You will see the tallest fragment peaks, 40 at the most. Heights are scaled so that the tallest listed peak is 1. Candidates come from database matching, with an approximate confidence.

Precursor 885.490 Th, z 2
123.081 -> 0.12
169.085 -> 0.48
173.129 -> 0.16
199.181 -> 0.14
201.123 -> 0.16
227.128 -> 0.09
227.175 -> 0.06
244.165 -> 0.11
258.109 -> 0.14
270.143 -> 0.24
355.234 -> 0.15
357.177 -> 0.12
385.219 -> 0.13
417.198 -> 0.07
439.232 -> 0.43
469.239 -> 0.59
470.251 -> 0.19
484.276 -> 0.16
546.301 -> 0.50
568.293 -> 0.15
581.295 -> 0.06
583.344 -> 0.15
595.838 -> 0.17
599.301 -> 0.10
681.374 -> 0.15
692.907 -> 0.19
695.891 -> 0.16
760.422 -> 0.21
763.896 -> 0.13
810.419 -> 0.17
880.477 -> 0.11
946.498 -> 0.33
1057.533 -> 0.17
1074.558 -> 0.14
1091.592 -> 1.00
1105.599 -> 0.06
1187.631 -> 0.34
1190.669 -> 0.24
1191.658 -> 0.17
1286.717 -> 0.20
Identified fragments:
m/z 385.219: y3 +HTK
m/z 946.498: y8
m/z 1074.558: y9 +Q
m/z 1187.631: y10 +L
m/z 1286.717: y11 +V
m/z 227.175: b2 +II
m/z 355.234: b3 +Q
m/z 484.276: b4 +Q(+0.98)
m/z 583.344: b5 +V
m/z 1057.533: y9-NH3
m/z 763.896: y13-NH3(2+)
m/z 199.181: a2
m/z 357.177: internal-QQ(+0.98)V
Matches:
1) IIQQ(+0.98)VLQGLDYLHTK [98%]
Elemental formula: C81H132N20O24 | Protein: SRSF protein kinase 1 (SRPK1, Q96SB4) | Residues: 192-206 | Order not shown by the fragments: G8-L12, H13-K15

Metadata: The sample material stems from Homo sapiens. Experimental condition: run type: fraction series; strain: HEK293; material: cells; fraction: 16. The digest was prepared with trypsin. The data were collected using HCD fragmentation.